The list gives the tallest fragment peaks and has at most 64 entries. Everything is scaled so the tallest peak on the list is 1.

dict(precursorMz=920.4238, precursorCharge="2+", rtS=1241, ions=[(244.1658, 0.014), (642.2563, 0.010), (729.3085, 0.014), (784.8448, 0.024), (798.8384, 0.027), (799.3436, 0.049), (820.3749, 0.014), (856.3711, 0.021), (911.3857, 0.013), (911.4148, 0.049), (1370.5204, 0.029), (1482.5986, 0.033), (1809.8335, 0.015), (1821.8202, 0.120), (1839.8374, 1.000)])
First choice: AENSIFGSPEADNLLPK and a calcium ion in place of two protons (+37.947 Da), position not fixed by the fragments
Confidence: uncertain
Observed mass: 1838.833 Da
Fragment assignments:
1839.8374  precursor
911.4148  precursor-H2O 2+
1370.5204  b13
820.3749  y15 2+
244.1658  y2

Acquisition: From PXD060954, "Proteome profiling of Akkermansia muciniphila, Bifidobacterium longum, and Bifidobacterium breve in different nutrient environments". Species of origin: Akkermansia muciniphila ATCC BAA-835. The digestion used trypsin. Data were collected on timsTOF Pro.